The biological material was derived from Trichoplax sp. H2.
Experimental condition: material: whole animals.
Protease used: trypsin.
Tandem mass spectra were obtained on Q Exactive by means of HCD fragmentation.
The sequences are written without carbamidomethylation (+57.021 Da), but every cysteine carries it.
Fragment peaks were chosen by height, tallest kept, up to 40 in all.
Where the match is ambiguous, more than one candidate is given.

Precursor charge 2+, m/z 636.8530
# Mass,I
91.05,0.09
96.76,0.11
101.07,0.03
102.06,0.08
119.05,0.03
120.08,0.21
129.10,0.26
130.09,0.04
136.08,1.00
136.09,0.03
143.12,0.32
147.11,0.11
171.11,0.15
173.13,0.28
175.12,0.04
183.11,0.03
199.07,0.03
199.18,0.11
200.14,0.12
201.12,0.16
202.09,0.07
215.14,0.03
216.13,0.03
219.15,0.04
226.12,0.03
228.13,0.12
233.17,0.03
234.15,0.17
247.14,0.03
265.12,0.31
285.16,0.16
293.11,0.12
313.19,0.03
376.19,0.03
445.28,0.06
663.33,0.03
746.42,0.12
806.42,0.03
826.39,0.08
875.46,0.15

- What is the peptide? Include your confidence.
  GLNLEGMINALK
Probability correct: 0.99

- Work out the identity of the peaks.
  102.06 imm(E); 129.10 y1-H2O; 130.09 y1-NH3; 143.12 a2; 147.11 y1; 171.11 b2; 285.16 b3; 445.28 y4; 746.42 y7; 875.46 y8

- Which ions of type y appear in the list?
  y1, y4, y7 and y8.

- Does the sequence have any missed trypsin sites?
  Zero missed sites.